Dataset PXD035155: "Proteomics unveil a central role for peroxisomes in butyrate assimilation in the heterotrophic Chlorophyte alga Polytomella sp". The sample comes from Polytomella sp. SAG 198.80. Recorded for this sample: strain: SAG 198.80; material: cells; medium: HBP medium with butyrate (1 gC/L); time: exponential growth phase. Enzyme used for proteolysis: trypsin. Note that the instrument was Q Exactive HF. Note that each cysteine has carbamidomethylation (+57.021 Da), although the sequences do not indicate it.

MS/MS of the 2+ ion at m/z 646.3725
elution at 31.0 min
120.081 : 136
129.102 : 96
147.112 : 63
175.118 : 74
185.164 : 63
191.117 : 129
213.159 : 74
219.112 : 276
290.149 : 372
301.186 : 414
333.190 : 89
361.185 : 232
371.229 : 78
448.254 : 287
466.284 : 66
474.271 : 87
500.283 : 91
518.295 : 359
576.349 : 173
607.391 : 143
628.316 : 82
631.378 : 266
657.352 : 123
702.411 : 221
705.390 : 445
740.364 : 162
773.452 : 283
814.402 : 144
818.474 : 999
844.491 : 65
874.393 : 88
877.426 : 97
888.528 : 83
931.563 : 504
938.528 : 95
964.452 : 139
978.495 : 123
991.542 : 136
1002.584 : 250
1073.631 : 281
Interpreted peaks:
120.081 → Imm-F
129.102 → y1-H2O
147.112 → y1
191.117 → a2
219.112 → b2
290.149 → b3
301.186 → y3
333.190 → a4
361.185 → b4
371.229 → int. LEK
448.254 → y4
466.284 → y8 2+
474.271 → b5
518.295 → int. LEKF
576.349 → y5
705.390 → y6
818.474 → y7
844.491 → b8
931.563 → y8
1073.631 → y10
Candidate peptides:
1. FAAAILEKFPGK - 0.99
Monoisotopic mass: 1290.7336 Da; Mass error: -2.4 ppm; Cleavages seen: 9 of 11; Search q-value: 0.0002; Residues the ladder does not order: F1-A2, P10-G11